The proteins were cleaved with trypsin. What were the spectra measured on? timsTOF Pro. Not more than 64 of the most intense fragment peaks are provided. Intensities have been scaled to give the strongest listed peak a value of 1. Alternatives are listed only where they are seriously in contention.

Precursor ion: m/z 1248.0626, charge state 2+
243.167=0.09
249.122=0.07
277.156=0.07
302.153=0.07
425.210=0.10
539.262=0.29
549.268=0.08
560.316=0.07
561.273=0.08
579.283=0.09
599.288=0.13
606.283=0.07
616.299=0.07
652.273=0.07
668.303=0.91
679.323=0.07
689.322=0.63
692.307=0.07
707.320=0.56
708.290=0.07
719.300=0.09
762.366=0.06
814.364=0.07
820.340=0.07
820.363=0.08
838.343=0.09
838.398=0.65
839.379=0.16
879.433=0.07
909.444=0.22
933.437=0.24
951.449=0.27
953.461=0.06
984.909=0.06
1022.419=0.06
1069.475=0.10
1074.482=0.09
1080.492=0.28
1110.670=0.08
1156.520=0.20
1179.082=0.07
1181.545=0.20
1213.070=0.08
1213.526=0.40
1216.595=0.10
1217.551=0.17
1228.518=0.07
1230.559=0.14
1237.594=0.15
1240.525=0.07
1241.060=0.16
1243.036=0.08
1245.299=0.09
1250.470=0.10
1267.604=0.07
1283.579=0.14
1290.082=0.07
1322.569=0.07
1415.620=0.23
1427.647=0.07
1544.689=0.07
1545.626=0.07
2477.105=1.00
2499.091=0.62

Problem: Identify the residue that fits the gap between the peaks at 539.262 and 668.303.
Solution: The gap is 129.041, which matches glutamate (E), residue mass 129.043.

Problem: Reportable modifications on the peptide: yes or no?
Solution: The answer is yes: carbamidomethylation on C14.

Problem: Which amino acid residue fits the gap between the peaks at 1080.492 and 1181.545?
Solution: Subtraction gives 101.053, which matches the residue mass of threonine (T) (101.048).

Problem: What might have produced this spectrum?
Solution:
1. TTFDLEMIETTGSC[Carbamidomethyl]AGIENYSR, probability 0.99

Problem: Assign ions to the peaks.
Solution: y3 = 425.210, y4 = 539.262, y5 = 668.303, y7 = 838.398, y8 = 909.444, y9 = 1069.475, y10 = 1156.520, y11 = 1213.526, y13 = 1415.620, y14 = 1544.689, b6 = 707.320, b8 = 951.449, b9 = 1080.492, b10 = 1181.545, b6-H2O = 689.322, b7-H2O = 820.363, b8-H2O = 933.437, int TF = 249.122

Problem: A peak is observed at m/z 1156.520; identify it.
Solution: You are looking at y10 at m/z 1156.520, which corresponds to the last 10 residues (SCAGIENYSR), charge 1+.